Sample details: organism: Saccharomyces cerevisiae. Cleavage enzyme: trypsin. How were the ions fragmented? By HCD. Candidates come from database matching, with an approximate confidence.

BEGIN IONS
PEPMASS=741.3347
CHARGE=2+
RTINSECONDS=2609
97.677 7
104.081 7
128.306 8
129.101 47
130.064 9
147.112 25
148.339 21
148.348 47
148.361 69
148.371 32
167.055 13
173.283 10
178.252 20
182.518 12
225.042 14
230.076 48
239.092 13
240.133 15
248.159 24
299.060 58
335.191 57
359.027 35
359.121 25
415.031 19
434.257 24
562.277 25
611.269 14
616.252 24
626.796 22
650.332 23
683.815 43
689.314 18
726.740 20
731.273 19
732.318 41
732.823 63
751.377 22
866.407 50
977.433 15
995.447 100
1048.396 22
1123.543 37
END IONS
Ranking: {"DNEKEDTSEVSTK": 0.99}
Chemical formula: C58H96N16O29; Calculated mass: 1480.6529 Da; Mass error: +1.3 ppm; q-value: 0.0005; Neutral mass: 1480.655 Da; Peptide ends: one end was not made by the enzyme; Residues whose order the peaks leave open: S8-E9
Assigned peaks: 995.447 y9 | 732.823 p-NH3^2+ | 335.191 y3 | 866.407 y8 | 230.076 b2 | 129.101 y1-H2O | 683.815 y12^2+ | 732.318 p-H2O^2+ | 1123.543 y10 | 359.121 b3 | 562.277 y10^2+ | 147.112 y1 | 434.257 y4 | 616.252 b5 | 248.159 y2 | 650.332 y6 | 626.796 y11^2+ | 751.377 y7 | 1048.396 b9 | 731.273 b6 | 977.433 y9-H2O